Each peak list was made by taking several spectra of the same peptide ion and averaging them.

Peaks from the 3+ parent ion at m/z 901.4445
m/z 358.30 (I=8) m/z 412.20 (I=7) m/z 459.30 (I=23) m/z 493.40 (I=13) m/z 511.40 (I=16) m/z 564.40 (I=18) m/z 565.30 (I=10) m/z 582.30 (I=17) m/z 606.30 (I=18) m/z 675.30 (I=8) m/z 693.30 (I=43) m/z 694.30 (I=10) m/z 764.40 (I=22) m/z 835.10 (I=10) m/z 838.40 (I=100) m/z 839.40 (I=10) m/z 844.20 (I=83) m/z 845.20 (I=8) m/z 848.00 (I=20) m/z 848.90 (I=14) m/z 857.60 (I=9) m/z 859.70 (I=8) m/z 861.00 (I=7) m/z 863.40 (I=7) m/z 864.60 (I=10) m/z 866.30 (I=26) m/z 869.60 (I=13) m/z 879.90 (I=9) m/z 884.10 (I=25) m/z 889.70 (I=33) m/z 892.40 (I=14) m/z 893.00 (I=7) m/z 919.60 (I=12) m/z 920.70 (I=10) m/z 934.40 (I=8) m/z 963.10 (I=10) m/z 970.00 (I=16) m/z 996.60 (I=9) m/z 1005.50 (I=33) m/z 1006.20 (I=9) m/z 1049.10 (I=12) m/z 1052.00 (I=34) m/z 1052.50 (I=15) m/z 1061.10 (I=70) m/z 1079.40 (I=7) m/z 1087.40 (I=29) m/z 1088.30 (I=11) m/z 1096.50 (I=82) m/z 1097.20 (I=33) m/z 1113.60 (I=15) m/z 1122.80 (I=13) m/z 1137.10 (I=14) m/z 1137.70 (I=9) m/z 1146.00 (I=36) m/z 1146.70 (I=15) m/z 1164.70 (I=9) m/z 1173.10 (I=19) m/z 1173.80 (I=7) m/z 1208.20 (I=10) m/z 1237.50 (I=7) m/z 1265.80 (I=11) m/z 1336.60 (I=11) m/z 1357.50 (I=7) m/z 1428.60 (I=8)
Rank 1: ATPAAVAPVEATSAVDTSEAVASM(ox)TPNK (99%)
Formula: C113H188N30O44S
Theoretical neutral mass: 2701.3116 Da
Share of listed intensity explained: 49%
Cleavages seen: 15 of 27
Taxon: Schizosaccharomyces pombe
Order not shown by the fragments: A1-T2, P3-A5, P8-V9, E10-T12, S13-A14, D16-E19, P26-K28
What each peak is: 358.30 [y3], 412.20 [b5], 459.30 [y4], 511.40 [b6], 564.40 [b7-H2O], 582.30 [b7], 606.30 [y5], 675.30 [y6-H2O], 693.30 [y6], 694.30 [y6 isotope], 764.40 [y7], 863.40 [y8], 934.40 [y9], 963.10 [y19 2+], 970.00 [b21 2+], 996.60 [b22-H2O 2+], 1005.50 [b22 2+], 1049.10 [b23 2+], 1052.00 [y21-H2O 2+], 1061.10 [y21 2+], 1079.40 [b12], 1096.50 [y22 2+], 1113.60 [b24-H2O 2+], 1122.80 [b24 2+], 1137.10 [y23-H2O 2+], 1146.00 [y23 2+], 1208.20 [y25-H2O 2+], 1237.50 [b14], 1265.80 [y26 2+], 1336.60 [b15]

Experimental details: Organism of origin: Schizosaccharomyces pombe. Acquired with CID fragmentation. Fragment masses are of low resolution, good to about 0.5 m/z.